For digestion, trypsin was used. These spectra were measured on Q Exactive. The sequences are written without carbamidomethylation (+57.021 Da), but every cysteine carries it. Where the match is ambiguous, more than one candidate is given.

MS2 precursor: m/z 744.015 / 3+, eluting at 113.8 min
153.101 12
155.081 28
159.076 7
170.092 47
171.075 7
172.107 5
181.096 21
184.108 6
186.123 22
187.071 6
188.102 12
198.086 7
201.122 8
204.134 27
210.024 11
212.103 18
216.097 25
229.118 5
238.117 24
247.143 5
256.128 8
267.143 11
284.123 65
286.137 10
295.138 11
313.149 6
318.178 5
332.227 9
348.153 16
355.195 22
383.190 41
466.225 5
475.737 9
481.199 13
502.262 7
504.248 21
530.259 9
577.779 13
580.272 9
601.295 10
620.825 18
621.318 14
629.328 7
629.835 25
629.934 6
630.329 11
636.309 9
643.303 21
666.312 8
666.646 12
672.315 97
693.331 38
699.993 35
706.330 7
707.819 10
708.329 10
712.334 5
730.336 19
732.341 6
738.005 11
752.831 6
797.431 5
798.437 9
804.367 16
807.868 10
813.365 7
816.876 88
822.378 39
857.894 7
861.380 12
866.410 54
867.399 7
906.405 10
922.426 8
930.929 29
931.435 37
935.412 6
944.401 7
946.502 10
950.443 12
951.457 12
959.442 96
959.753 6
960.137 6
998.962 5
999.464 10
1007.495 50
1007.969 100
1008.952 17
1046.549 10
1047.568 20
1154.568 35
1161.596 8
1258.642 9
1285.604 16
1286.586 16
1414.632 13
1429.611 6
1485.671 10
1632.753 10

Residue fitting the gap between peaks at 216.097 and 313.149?
For a gap of 97.052, the match is proline (P), with residue mass 97.053.

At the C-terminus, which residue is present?
Lysine, K.

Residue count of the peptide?
It contains 22 residues.

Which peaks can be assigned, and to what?
1007.969 → y(19)++
672.315 → y(19)+++
959.442 → y(18)++
816.876 → y(15)++
284.123 → internal PGE
866.410 → y(16)++
1007.495 → y(10)
383.190 → internal PGEV
822.378 → y(8)
693.331 → y(7)
931.435 → y(17)++ isotope
1154.568 → y(11)
930.929 → y(17)++
155.081 → internal PG
204.134 → y(2)
216.097 → b(3)
238.117 → internal GTP-H2O
186.123 → y(2)-H2O
643.303 → y(12)++
504.248 → y(10)++
1285.604 → y(12)
804.367 → y(8)-H2O
348.153 → internal FAE
481.199 → b(6)-H2O
1414.632 → y(13)
577.779 → y(11)++
188.102 → a(3)
950.443 → y(18)-H2O++
738.005 → parent-H2O+++
295.138 → b(4)-H2O
286.137 → internal GEV
601.295 → internal PGEVFA
1632.753 → y(15)
1485.671 → y(14)
999.464 → y(19)-NH3++
707.819 → y(13)++
807.868 → y(15)-H2O++
636.309 → y(6)
580.272 → b(7)-H2O
475.737 → y(9)++
332.227 → y(3)
530.259 → internal PGEVF
922.426 → y(17)-NH3++
201.122 → internal EV-CO
256.128 → internal GTP
159.076 → internal GT
198.086 → b(3)-H2O
857.894 → y(16)-NH3++
313.149 → b(4)
187.071 → internal GE
229.118 → internal EV
998.962 → y(19)-H2O++
247.143 → internal VF
318.178 → internal VFA

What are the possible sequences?
#1 GGTPGEVFAEMFGKEGGCSKGK (0.99)